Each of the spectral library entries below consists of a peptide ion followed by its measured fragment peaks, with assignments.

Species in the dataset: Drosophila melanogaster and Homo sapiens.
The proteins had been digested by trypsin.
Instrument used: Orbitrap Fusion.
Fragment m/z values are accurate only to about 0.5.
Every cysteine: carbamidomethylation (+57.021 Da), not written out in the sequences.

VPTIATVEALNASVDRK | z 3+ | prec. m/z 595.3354
120.09,100%
233.20,72%
562.32,66% = y16+++
794.42,53% = y15++
842.54,52%
687.33,48% = y13++
928.57,46%
129.09,45% = y1-H2O
789.33,45% = y7
261.13,42%
604.25,41% = y5
675.32,37% = y6
878.40,35%
735.37,35%
1008.58,33%
175.12,32%
234.15,32%
187.15,32%
792.46,31%
173.14,29%
199.16,28%
303.17,28% = y2
451.19,27%
219.16,27%
793.29,27%
743.72,26% = y14++
672.59,25%
262.07,25%
201.16,24%
244.13,24%
197.10,23% = b2
651.96,23% = y12++
169.11,22% = a2
136.14,22%
490.68,21%
877.53,21%
260.10,21%
790.32,21% = y7 iso1
744.47,21%
452.14,20%
171.10,20%
565.20,19% = b6-H2O
843.37,19%
708.35,19%
133.07,18%
547.15,18%
215.14,18%
747.25,18%
476.17,18%
902.35,17% = y8
519.15,17%
143.13,17%
736.33,17%
772.31,17% = y7-NH3
973.43,17% = y9
517.31,17% = y4
298.15,17% = b3
783.34,17%
654.91,17%
227.16,16%
579.29,16%
583.33,16% = b6
838.31,16%
601.28,15% = y11++
Estimated confidence: near certain

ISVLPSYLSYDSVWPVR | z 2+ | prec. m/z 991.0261
282.08,100% = b3-H2O
300.12,46% = b3
371.26,33% = y3
1108.43,28% = y9
784.96,21% = y13++
201.11,20% = b2
283.17,20%
1109.41,20% = y9 iso1
557.16,19% = y4
743.35,19% = y6
385.20,18% = a4
1569.64,14%
841.47,14% = y14++
183.18,14% = b2-H2O
348.11,13%
185.13,13%
785.95,12%
1568.68,11% = y13
1021.55,10% = y8
175.01,10% = y1
858.35,9% = y7
1221.47,9% = y10
413.36,9% = b4
136.07,9% = immonium Y
187.09,8%
301.18,8%
461.15,8%
237.10,8%
372.16,8% = y3 iso1
1022.45,8% = y8 iso1
1570.80,7%
744.29,7% = y6 iso1
558.21,7% = y4 iso1
1008.37,7%
454.20,7%
1222.51,6% = y10 iso1
212.15,6%
120.03,6%
859.31,6% = y7 iso1
255.19,6%
233.15,6%
269.03,6%
128.98,6%
982.66,6%
629.20,6%
428.99,6%
657.95,6%
828.56,6%
330.05,5%
684.27,5%
433.16,5%
512.36,5%
742.57,5%
462.11,5%
1054.09,5%
368.10,5%
443.13,5%
845.47,5% = a8
243.07,5%
882.28,5%
298.06,5%
470.15,4%
314.07,4%
453.12,4%
Estimated confidence: near certain